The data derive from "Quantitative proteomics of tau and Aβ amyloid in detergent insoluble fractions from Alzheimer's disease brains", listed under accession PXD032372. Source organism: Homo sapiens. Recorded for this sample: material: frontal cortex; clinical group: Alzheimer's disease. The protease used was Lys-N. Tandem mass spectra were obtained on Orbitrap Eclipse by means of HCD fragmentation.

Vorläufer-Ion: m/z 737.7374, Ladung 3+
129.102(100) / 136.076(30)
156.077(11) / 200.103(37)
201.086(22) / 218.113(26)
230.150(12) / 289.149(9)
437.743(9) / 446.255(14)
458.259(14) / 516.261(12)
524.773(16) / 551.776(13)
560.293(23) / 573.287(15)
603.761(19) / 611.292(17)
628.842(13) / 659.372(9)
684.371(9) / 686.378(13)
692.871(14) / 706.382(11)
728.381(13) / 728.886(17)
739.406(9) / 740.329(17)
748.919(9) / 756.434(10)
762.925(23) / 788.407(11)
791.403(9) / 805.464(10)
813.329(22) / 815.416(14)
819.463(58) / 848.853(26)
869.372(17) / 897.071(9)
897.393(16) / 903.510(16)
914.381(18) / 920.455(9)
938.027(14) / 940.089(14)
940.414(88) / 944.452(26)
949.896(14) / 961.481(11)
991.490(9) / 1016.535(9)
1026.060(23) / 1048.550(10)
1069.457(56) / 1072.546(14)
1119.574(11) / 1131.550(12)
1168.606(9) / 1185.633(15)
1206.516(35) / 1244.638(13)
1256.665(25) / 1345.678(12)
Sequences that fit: {"KLW(+15.99)RDGRGALQNIIPASTGAA": "35%", "none of these": "65%"}
Peak labels: 218.113 -> y3; 748.919 -> y16++; 706.382 -> b12++; 762.925 -> b13++; 819.463 -> b14++; 903.510 -> b16++; 1026.060 -> b19++; 200.103 -> y3-H2O; 938.027 -> b17-H2O++